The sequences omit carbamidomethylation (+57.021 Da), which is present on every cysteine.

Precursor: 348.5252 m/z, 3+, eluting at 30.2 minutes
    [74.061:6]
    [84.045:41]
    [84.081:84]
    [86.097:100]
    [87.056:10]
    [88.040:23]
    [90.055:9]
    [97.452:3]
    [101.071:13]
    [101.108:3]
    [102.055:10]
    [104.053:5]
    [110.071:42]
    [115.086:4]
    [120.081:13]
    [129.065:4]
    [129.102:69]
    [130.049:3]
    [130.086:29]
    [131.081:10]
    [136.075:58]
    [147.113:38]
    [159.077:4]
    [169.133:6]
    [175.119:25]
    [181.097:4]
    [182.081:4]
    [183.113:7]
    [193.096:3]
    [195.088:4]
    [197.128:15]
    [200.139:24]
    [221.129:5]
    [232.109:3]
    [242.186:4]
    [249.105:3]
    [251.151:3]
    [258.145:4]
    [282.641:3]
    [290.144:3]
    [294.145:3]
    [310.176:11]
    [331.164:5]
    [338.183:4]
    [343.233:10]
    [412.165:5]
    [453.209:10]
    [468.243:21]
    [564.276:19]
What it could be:
  KLTHGVM(ox)NK | 0.40
  another sequence or form | 0.60
Observed mass: 1042.554 Da
Ions assigned: 74.06 [y1^2], 84.08 [Imm-K-17], 86.10 [Imm-L/I], 87.06 [Imm-N], 101.11 [a1], 104.05 [Imm-M], 110.07 [Imm-H], 129.10 [y1-18], 130.09 [y1-17], 131.08 [y2^2], 147.11 [y1], 242.19 [b2], 282.64 [y5^2], 310.18 [b6-17^2], 343.23 [b3], 564.28 [y5]

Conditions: The proteins were cleaved with trypsin. Spectra were acquired on Q Exactive Plus.